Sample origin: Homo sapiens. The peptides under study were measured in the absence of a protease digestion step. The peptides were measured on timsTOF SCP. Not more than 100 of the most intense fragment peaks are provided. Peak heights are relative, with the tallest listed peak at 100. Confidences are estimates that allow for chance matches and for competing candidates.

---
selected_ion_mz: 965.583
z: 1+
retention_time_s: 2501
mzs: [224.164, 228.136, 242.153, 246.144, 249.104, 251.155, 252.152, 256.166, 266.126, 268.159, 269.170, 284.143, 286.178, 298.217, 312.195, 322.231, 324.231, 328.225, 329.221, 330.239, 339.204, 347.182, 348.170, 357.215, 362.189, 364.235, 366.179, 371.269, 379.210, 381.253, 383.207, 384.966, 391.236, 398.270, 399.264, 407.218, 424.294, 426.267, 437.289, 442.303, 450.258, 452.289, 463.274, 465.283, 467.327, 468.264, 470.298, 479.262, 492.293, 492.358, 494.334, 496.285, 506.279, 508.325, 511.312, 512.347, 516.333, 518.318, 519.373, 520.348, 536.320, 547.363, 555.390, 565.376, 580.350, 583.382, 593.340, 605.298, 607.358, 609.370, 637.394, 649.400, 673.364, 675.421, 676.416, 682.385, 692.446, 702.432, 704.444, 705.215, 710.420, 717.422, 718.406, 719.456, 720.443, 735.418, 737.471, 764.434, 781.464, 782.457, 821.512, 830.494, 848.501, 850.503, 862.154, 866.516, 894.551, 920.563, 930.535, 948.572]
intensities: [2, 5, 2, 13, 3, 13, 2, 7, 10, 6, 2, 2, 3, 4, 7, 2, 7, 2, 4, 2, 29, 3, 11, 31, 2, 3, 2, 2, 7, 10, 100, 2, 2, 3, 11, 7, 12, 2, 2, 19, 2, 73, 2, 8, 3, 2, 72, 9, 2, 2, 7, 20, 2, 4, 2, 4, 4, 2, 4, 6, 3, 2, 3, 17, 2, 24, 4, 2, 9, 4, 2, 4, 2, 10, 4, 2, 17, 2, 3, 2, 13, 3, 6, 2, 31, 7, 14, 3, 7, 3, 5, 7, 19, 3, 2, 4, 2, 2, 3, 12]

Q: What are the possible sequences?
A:
#1 ALATLIHQV - 99%

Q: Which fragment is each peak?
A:
m/z 383.207: y3
m/z 452.289: b5-H2O
m/z 470.298: b5
m/z 357.215: b4
m/z 720.443: b7
m/z 339.204: b4-H2O
m/z 583.382: b6
m/z 496.285: y4
m/z 442.303: a5
m/z 848.501: b8
m/z 692.446: a7
m/z 565.376: b6-H2O
m/z 246.144: y2
m/z 251.155: int IH
m/z 710.420: y6
m/z 948.572: precursor-NH3
m/z 399.264: int LATL
m/z 266.126: int HQ
m/z 479.262: y4-NH3
m/z 465.283: int TLIH
m/z 256.166: b3
m/z 379.210: int IHQ
m/z 781.464: y7
m/z 830.494: b8-H2O
m/z 228.136: y2-H2O
m/z 329.221: a4
m/z 609.370: y5
m/z 555.390: a6
m/z 764.434: y7-NH3
m/z 364.235: int LIH
m/z 286.178: int LAT
m/z 782.457: y7 isotope
m/z 492.293: int LIHQ
m/z 328.225: int TLI
m/z 894.551: y8
m/z 702.432: b7-H2O

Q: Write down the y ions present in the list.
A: y2, y3, y4, y5, y6, y7 and y8.

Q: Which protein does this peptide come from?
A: COP9 signalosome complex subunit 7a (COPS7A, Q9UBW8), residues 26 to 34.

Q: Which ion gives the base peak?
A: The peak at m/z 383.207 belongs to y3, i.e. the last 3 residues (HQV), charge 1+.

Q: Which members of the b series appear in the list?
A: b3, b4, b5, b6, b7 and b8.